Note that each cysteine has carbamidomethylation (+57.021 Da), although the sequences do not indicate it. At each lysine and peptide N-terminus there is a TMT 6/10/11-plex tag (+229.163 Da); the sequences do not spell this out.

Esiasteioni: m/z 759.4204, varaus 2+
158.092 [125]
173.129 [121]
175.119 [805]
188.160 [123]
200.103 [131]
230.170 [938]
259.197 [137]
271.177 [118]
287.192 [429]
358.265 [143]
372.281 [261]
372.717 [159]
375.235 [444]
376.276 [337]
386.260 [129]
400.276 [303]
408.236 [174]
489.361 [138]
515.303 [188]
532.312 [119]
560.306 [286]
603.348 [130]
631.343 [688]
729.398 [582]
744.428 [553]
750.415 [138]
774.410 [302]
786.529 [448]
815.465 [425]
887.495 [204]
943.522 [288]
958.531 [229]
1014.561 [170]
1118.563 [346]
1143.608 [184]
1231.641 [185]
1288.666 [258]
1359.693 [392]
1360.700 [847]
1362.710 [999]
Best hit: GLCAIAQAESLR, probability 99%
PTMs: only the fixed ones | Molecular formula: C61[13C]4H113N18[15N]O20S | Mass error: +1.8 ppm | Matched intensity: 61% | Cleavages seen: 10 of 11 | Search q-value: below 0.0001
Ion assignments:
mz,ion
158.09,y1-NH3
175.12,y1
200.10,int. AQ
230.17,tag ion
259.20,a1
271.18,y2-NH3
287.19,b1
372.28,a2
375.24,y3
400.28,b2
532.31,a3
560.31,b3
603.35,a4
631.34,b4
744.43,b5
750.42,p-H2O++
774.41,y7
815.47,b6
887.50,y8
943.52,b7
958.53,y9
1014.56,b8
1118.56,y10
1143.61,b9
1231.64,y11

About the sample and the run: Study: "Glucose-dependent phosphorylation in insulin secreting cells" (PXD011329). Sample source (organism): Rattus norvegicus. Sample details: strain: INS-1E; material: cell lysate; medium: Krebs-Ringer bicarbonate HEPES buffer; multiplexed conditions: high glucose 16.7 mM and low glucose 2.5 mM at 5, 30 and 60 min. Digestion enzyme: trypsin. What were the spectra measured on? LTQ Orbitrap Elite.